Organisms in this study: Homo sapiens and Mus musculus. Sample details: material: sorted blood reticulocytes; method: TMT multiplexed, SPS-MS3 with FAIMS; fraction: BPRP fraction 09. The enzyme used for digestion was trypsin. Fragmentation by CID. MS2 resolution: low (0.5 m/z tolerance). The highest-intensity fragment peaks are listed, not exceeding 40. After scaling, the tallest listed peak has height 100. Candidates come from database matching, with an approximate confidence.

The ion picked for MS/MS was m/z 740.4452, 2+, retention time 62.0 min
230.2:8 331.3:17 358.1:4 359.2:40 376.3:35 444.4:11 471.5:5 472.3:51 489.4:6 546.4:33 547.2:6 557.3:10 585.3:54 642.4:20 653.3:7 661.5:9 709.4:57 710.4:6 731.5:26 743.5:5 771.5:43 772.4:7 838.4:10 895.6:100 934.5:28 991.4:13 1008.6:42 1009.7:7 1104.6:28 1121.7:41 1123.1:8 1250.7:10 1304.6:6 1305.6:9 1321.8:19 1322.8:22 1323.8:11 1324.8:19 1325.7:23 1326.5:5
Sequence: [TMT6plex]-ELLGEYGLK[TMT6plex]
ID confidence: almost certain
Calculated mass: 1478.8750 Da | Explained intensity: 81% | Bonds covered: 8 of 8 | Residues whose order the peaks leave open: none
Ion assignments:
230.2 8 ?
331.3 17 a1
358.1 4 ?
359.2 40 b1
376.3 35 y1
444.4 11 a2
471.5 5 y2-H2O
472.3 51 b2
489.4 6 y2
546.4 33 y3
547.2 6 y3 isotope
557.3 10 a3
585.3 54 b3
642.4 20 b4
653.3 7 ?
661.5 9 ?
709.4 57 y4
710.4 6 y4 isotope
731.5 26 prec-H2O++
743.5 5 a5
771.5 43 b5
772.4 7 b5 isotope
838.4 10 y5
895.6 100 y6
934.5 28 b6
991.4 13 b7
1008.6 42 y7
1009.7 7 y7 isotope
1104.6 28 b8
1121.7 41 y8
1123.1 8 ?
1250.7 10 ?
1304.6 6 ?
1305.6 9 ?
1321.8 19 ?
1322.8 22 ?
1323.8 11 ?
1324.8 19 ?
1325.7 23 ?
1326.5 5 ?